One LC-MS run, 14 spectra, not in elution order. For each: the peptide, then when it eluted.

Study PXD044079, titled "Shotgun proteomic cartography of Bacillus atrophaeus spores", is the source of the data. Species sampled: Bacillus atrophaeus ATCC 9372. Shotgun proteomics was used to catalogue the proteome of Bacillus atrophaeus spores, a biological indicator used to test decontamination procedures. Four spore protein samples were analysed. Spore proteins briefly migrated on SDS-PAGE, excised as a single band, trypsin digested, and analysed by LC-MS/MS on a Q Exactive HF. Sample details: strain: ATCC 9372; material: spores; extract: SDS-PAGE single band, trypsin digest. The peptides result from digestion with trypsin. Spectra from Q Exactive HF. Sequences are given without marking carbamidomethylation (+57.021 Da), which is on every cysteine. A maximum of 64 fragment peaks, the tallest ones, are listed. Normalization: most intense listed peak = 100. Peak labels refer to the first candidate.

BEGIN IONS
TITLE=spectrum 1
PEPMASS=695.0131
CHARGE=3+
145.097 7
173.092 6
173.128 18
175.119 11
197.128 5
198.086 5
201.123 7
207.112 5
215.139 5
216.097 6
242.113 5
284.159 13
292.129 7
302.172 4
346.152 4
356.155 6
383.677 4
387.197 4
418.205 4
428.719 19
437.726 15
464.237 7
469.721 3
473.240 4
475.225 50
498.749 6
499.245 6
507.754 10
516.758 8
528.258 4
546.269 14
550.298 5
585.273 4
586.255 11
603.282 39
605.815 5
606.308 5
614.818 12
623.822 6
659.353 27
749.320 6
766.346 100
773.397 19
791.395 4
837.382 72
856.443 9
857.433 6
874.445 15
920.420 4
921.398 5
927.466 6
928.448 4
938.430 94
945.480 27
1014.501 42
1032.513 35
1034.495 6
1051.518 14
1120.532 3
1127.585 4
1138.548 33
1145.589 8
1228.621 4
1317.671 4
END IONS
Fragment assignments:
175.12 y1
418.21 y3
475.23 y4
603.28 y5
766.35 y6
383.68 y6++
837.38 y7
938.43 y8
469.72 y8++
1051.52 y9
1138.55 y10
346.15 b3
546.27 b5
659.35 b6
773.40 b7
387.20 b7++
874.45 b8
437.73 b8++
945.48 b9
473.24 b9++
1032.51 b10
516.76 b10++
1145.59 b11
623.82 b12++
1317.67 b13
585.27 y5-H2O
586.26 y5-NH3
749.32 y6-NH3
920.42 y8-H2O
921.40 y8-NH3
1034.50 y9-NH3
1120.53 y10-H2O
528.26 b5-H2O
856.44 b8-H2O
428.72 b8-H2O++
927.47 b9-H2O
928.45 b9-NH3
464.24 b9-H2O++
1014.50 b10-H2O
507.75 b10-H2O++
1127.59 b11-H2O
1228.62 b12-H2O
614.82 b12-H2O++
145.10 int. TA-CO
173.09 int. TA
173.13 int. SI-CO
197.13 int. IT-H2O
198.09 int. NT-H2O
201.12 int. SI
215.14 int. IT
216.10 int. NT
284.16 int. SIT-H2O
292.13 int. YQ
302.17 int. SIT
Candidate: KGCSIINTASITAYQGNER
Match probability: 99%
tR = 69.0 min

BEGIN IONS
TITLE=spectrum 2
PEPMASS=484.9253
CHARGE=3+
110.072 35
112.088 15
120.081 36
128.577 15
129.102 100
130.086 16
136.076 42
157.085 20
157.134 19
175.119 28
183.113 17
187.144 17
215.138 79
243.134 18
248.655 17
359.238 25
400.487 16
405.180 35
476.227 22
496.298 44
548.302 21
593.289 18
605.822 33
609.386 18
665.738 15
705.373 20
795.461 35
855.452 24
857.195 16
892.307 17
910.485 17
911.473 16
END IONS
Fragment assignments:
175.12 y1
359.24 y3
496.30 y4
248.66 y4++
609.39 y5
795.46 y6
910.49 y7
548.30 y9++
605.82 y10++
243.13 b2
215.14 a2
110.07 imm H
112.09 imm R-NH3
Candidate: LEDGKDWLHIAR
Match probability: 99%
tR = 68.7 min

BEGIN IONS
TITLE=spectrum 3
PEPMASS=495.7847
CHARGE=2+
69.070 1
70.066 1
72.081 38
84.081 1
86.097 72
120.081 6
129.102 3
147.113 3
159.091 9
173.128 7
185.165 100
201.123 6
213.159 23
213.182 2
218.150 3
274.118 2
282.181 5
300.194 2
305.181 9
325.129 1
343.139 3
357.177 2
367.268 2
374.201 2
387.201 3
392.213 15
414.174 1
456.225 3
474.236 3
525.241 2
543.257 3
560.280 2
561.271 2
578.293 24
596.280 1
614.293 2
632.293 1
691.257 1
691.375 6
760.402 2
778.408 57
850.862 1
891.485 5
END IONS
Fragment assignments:
147.11 y1
218.15 y2
305.18 y3
392.21 y4
578.29 y5
691.38 y6
778.41 y7
891.49 y8
213.16 b2
300.19 b3
129.10 y1-H2O
201.12 y2-NH3
374.20 y4-H2O
560.28 y5-H2O
561.27 y5-NH3
760.40 y7-H2O
282.18 b3-H2O
185.17 a2
274.12 int. WS
387.20 int. SIW
474.24 int. SIWS
72.08 imm V
84.08 imm K-NH3
86.10 imm L/I
159.09 imm W
Candidate: VISIWSSAK
Match probability: 99%
tR = 75.3 min

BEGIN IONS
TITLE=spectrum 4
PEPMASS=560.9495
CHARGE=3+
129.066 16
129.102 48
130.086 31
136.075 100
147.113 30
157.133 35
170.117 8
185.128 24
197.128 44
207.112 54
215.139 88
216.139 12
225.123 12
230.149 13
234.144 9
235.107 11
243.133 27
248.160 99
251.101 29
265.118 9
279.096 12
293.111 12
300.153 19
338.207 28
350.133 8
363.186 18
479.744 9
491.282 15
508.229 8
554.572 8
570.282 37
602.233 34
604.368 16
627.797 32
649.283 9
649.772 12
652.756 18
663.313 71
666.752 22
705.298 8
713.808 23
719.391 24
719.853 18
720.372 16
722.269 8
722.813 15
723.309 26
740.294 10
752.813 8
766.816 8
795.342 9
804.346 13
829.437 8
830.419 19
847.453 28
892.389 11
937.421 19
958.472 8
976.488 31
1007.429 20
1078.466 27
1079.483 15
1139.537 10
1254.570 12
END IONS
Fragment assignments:
147.11 y1
248.16 y2
363.19 y3
491.28 y4
604.37 y5
719.39 y6
847.45 y7
976.49 y8
570.28 y9++
1254.57 y10
627.80 y10++
663.31 y11++
719.85 y12++
243.13 b2
129.10 y1-H2O
130.09 y1-NH3
230.15 y2-H2O
829.44 y7-H2O
830.42 y7-NH3
958.47 y8-H2O
479.74 y8-H2O++
225.12 b2-H2O
338.21 b3-H2O
215.14 a2
157.13 int. IA-CO
185.13 int. IA
251.10 int. DY-CO
265.12 int. YE-CO
279.10 int. DY
293.11 int. YE
300.15 int. IAD
350.13 int. ADY
136.08 imm Y
Candidate: EIIADYEQDLKDTK
Match probability: 99%
tR = 76.5 min

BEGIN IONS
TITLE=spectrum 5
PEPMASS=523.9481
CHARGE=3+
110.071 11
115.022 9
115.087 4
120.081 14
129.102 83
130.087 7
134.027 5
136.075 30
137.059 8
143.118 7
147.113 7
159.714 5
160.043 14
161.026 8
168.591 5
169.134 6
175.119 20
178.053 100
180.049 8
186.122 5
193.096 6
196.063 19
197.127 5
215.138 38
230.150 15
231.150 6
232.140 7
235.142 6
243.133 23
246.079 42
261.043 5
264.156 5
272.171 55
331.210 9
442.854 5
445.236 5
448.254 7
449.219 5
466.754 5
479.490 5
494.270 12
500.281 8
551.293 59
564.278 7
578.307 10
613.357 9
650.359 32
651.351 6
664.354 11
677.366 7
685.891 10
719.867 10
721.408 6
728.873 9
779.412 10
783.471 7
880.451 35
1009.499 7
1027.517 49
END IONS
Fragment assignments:
175.12 y1
232.14 y2
331.21 y3
494.27 y4
551.29 y5
650.36 y6
779.41 y7
880.45 y8
1027.52 y9
578.31 y10++
664.35 y12++
728.87 y13++
243.13 b2
1009.50 y9-H2O
719.87 y13-H2O++
215.14 a2
230.15 int. TK
448.25 int. ATKF
120.08 imm F
136.08 imm Y
Candidate: IEATKFTEVGYVGR
Match probability: 99%
tR = 68.4 min

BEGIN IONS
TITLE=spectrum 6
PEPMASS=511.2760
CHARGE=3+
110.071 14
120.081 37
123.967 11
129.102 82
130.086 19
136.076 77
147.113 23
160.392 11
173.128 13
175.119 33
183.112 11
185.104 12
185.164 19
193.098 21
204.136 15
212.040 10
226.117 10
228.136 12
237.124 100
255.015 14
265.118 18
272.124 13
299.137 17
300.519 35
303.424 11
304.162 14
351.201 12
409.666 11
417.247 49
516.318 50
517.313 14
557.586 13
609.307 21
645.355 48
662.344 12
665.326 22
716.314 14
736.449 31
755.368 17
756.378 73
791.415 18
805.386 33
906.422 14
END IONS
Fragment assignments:
175.12 y1
304.16 y2
417.25 y3
516.32 y4
645.36 y5
805.39 y6
906.42 y7
272.12 int. DGV
Candidate: LKDGVLTCEVLER
Match probability: 99%
tR = 69.6 min

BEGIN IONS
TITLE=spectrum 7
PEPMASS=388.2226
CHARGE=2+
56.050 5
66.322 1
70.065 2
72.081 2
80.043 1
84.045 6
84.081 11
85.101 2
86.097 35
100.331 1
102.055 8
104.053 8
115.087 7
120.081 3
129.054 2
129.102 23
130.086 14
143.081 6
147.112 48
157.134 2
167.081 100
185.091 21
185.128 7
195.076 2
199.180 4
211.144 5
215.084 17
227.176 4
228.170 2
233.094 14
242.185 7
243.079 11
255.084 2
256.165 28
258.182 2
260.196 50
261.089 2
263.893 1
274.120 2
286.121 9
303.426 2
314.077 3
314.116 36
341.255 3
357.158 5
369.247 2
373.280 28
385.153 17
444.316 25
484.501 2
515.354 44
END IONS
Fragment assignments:
147.11 y1
260.20 y2
373.28 y3
444.32 y4
515.35 y5
258.18 y5++
261.09 b2
129.10 y1-H2O
130.09 y1-NH3
242.19 y2-H2O
243.08 b2-H2O
314.12 b3-H2O
385.15 b4-H2O
102.06 a1
233.09 a2
115.09 int. AA-CO
143.08 int. AA
157.13 int. AI-CO
185.13 int. AI
199.18 int. IL-CO
227.18 int. IL
256.17 int. AAI
274.12 int. MAA
369.25 int. AAIL
84.05 imm E-H2O
84.08 imm K-NH3
86.10 imm L/I
104.05 imm M
Candidate: EMAAILK
Match probability: 99%
tR = 55.7 min

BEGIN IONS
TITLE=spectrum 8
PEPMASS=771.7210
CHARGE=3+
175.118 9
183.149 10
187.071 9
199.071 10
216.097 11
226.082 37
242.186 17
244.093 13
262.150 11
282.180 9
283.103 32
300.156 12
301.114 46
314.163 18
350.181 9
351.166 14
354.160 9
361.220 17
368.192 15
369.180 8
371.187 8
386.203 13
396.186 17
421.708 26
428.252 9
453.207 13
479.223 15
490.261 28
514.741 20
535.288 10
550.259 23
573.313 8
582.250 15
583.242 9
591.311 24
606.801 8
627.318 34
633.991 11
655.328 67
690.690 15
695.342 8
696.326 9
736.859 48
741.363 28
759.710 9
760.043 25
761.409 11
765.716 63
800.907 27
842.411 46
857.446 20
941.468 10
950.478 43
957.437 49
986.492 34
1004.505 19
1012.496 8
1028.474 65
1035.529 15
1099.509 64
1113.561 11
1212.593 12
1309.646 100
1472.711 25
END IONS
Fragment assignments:
175.12 y1
262.15 y2
361.22 y3
490.26 y4
627.32 y5
314.16 y5++
741.36 y6
371.19 y6++
842.41 y7
421.71 y7++
957.44 y8
479.22 y8++
1028.47 y9
514.74 y9++
1099.51 y10
550.26 y10++
1212.59 y11
606.80 y11++
1309.65 y12
655.33 y12++
1472.71 y13
736.86 y13++
800.91 y14++
857.45 y15++
950.48 y17++
1035.53 y19++
690.69 y19+++
244.09 b2
301.11 b3
1004.51 b9
941.47 y17-H2O++
226.08 b2-H2O
283.10 b3-H2O
396.19 b4-H2O
453.21 b5-H2O
582.25 b6-H2O
695.34 b7-H2O
696.33 b7-NH3
986.49 b9-H2O
216.10 a2
765.72 precursor-H2O+++
187.07 int. GE
242.19 int. LK
282.18 int. PLA
300.16 int. LGE
428.25 int. GELK
Candidate: ENGLGELKYPLAADTNHEVSR
Match probability: 99%
tR = 73.0 min

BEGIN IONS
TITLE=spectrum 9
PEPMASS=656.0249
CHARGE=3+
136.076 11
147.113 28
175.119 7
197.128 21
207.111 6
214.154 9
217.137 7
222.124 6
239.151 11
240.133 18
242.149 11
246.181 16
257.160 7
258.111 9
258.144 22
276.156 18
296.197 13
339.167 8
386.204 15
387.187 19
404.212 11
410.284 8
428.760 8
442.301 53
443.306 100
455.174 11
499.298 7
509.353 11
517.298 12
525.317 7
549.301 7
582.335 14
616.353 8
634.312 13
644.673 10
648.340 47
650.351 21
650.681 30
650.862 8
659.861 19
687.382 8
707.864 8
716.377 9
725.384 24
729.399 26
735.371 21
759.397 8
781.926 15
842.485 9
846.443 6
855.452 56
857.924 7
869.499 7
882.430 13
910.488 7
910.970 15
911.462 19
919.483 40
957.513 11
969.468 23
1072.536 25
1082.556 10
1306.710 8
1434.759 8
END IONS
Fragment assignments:
147.11 y1
276.16 y2
404.21 y3
517.30 y4
648.34 y5
735.37 y6
882.43 y7
969.47 y8
1082.56 y9
855.45 y14++
919.48 y15++
257.16 b2
499.30 b8++
616.35 b10++
659.86 b11++
725.38 b12++
781.93 b13++
910.49 b15++
258.14 y2-H2O
386.20 y3-H2O
387.19 y3-NH3
846.44 y14-H2O++
910.97 y15-NH3++
239.15 b2-H2O
240.13 b2-NH3
650.86 b11-H2O++
716.38 b12-H2O++
650.35 precursor-NH3+++
214.15 int. IQ-CO
242.15 int. IQ
650.68 precursor-NH3+++ iso1
Candidate: KQFNRPIISFSMIQEK
Match probability: 99%
tR = 79.2 min

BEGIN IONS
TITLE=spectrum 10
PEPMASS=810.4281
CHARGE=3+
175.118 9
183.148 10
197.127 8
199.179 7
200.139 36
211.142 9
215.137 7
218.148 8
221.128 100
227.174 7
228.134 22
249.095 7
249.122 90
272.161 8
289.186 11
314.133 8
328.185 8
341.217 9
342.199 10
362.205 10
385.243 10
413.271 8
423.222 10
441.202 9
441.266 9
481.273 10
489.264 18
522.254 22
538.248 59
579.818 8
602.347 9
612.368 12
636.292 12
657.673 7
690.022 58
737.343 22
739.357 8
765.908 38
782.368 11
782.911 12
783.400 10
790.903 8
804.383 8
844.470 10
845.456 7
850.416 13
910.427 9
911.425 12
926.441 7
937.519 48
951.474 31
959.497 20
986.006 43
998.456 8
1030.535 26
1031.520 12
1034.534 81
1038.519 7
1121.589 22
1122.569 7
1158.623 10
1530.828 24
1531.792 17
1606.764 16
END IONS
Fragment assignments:
218.15 y2
289.19 y3
489.26 y5
602.35 y6
844.47 y8
959.50 y9
1030.54 y10
1158.62 y11
579.82 y11++
765.91 y14++
986.01 y18++
1034.53 y19++
690.02 y19+++
249.12 b2
362.21 b3
200.14 y2-H2O
272.16 y3-NH3
221.13 a2
183.15 int. LP-CO
199.18 int. LI-CO
211.14 int. LP
227.17 int. LI
423.22 int. PPLD
538.25 int. PPLDD
Candidate: TFLPPLDDPFQKADELIAEAAK
Match probability: 99%
tR = 118.0 min

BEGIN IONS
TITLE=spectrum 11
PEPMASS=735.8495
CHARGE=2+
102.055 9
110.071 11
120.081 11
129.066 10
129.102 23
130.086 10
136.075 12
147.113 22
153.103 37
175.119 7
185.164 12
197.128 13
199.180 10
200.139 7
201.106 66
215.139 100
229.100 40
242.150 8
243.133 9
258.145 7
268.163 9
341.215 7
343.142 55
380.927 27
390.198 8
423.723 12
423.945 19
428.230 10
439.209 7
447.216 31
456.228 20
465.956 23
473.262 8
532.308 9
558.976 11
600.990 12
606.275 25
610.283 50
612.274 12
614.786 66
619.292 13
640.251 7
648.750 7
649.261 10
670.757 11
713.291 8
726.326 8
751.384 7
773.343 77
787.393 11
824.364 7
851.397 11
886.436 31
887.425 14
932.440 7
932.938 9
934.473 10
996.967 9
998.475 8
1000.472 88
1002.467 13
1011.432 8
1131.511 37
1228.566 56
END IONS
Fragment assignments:
147.11 y1
390.20 y3
447.22 y4
610.28 y5
773.34 y6
886.44 y7
1000.47 y8
1131.51 y9
1228.57 y10
614.79 y10++
243.13 b2
129.10 y1-H2O
130.09 y1-NH3
258.15 y2-H2O
606.28 y10-NH3++
102.06 a1
215.14 a2
201.11 int. PM-CO
229.10 int. PM
343.14 int. PMN
456.23 int. IPMN
619.29 int. PMNLY
136.08 imm Y
Candidate: EIPMNLYYGNEK
Match probability: 99%
tR = 86.7 min

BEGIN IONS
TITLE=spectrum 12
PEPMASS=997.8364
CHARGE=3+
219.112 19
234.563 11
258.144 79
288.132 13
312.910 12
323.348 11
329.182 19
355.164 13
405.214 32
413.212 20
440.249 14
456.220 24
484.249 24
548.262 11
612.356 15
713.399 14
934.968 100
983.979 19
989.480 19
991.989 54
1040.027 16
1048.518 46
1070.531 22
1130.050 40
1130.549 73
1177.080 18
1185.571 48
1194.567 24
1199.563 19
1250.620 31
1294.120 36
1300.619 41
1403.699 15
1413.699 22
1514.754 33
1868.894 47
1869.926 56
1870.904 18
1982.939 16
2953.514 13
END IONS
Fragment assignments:
413.21 y3
484.25 y4
612.36 y5
713.40 y6
1070.53 y9
1199.56 y10
1300.62 y11
1413.70 y12
1514.75 y13
1868.89 y16
934.97 y16++
1982.94 y17
991.99 y17++
1048.52 y18++
1130.05 y19++
1250.62 y21++
1294.12 y22++
258.14 b3
405.21 b4
1040.03 y18-NH3++
1185.57 y20-NH3++
219.11 int. AF
1130.55 y19++ iso1
Candidate: SVAFSLQYLNPEQTLTEEEVTKAHEK
Match probability: 99%
tR = 104.1 min

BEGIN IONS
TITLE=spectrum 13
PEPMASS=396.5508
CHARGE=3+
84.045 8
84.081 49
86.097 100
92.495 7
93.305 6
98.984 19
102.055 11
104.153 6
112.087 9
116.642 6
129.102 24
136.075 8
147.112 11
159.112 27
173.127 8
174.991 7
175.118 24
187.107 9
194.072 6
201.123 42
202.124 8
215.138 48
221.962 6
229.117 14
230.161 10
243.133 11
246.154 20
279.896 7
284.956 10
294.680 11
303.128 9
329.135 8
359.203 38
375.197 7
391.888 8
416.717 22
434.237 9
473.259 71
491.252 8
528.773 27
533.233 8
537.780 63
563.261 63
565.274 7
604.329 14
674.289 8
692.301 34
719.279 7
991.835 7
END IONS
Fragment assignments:
175.12 y1
230.16 y3++
294.68 y4++
359.20 y5++
416.72 y6++
473.26 y7++
537.78 y8++
243.13 b2
528.77 y8-H2O++
215.14 a2
201.12 int. LD-CO
229.12 int. LD
84.05 imm E-H2O
84.08 imm K-NH3
86.10 imm L/I
102.06 imm E
112.09 imm R-NH3
202.12 int. LD-CO iso1
Candidate: LELDEEKRR
Match probability: 99%
tR = 21.4 min

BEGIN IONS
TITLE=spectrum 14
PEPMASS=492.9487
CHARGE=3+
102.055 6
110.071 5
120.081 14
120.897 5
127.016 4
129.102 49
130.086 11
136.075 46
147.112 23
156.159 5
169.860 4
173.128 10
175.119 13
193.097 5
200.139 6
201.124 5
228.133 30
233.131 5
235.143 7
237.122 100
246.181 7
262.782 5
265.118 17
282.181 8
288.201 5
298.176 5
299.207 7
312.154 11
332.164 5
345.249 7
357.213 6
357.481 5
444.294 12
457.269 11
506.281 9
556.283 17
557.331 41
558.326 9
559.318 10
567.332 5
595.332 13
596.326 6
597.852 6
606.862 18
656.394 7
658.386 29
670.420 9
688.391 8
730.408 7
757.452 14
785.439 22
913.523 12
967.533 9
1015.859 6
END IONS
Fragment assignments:
147.11 y1
246.18 y2
345.25 y3
173.13 y3++
557.33 y5
670.42 y6
785.44 y7
913.52 y8
457.27 y8++
606.86 y11++
688.39 y12++
265.12 b2
129.10 y1-H2O
130.09 y1-NH3
597.85 y11-H2O++
237.12 a2
201.12 int. SI
312.15 int. PDV
357.21 int. IKD
136.08 imm Y
Candidate: TYVSIKDIPDVVK
Match probability: 99%
Likely interfering peptide: GGLVVDIGVR (2+), giving y1 175.12, b3 228.13, y4 444.29, y5 559.32, y6 658.39, y7 757.45
tR = 86.3 min